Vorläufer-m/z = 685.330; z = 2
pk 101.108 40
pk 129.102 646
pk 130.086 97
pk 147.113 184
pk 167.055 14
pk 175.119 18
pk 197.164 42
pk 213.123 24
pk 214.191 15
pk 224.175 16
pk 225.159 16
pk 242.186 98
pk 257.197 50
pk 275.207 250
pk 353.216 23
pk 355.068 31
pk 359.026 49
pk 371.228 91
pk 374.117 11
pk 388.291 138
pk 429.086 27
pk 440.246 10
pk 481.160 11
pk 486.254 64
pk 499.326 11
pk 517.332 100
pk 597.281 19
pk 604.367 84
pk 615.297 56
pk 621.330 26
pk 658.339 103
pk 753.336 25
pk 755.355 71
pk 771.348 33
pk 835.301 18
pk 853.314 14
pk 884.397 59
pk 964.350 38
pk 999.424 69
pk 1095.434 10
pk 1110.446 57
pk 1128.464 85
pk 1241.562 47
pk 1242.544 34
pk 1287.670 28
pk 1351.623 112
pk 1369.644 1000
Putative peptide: KLEDEC[+47.9847]SELKK [strong, 90%]
PTMs: trioxidation on C6
Calculated mass: 1368.6443 Da
Matched intensity: 86%
Observed mass: 1368.645 Da
Residues whose order the peaks leave open: none
Ions assigned:
* 101.108 = a1
* 129.102 = y1-H2O
* 130.086 = y1-NH3
* 147.113 = y1
* 214.191 = a2
* 224.175 = b2-H2O
* 225.159 = b2-NH3
* 242.186 = b2
* 257.197 = y2-H2O
* 275.207 = y2
* 353.216 = b3-H2O
* 371.228 = b3
* 374.117 = int. EDE
* 388.291 = y3
* 481.160 = int. C[+47.9847]SEL
* 486.254 = b4
* 499.326 = y4-H2O
* 517.332 = y4
* 597.281 = b5-H2O
* 604.367 = y5
* 615.297 = b5
* 755.355 = y6
* 835.301 = b7-H2O
* 853.314 = b7
* 884.397 = y7
* 964.350 = b8-H2O
* 999.424 = y8
* 1095.434 = b9
* 1110.446 = y9-H2O
* 1128.464 = y9
* 1241.562 = y10
* 1369.644 = p

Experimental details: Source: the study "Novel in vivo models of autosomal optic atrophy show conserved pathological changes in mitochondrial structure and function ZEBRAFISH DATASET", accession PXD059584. This one is from Danio rerio. The sample: material: larval heads. The peptides come from proteins digested with trypsin. The mass spectrometer was Q Exactive. Peaks come from MaxQuant's processed lists, in which most multiply charged fragments are given as 1+.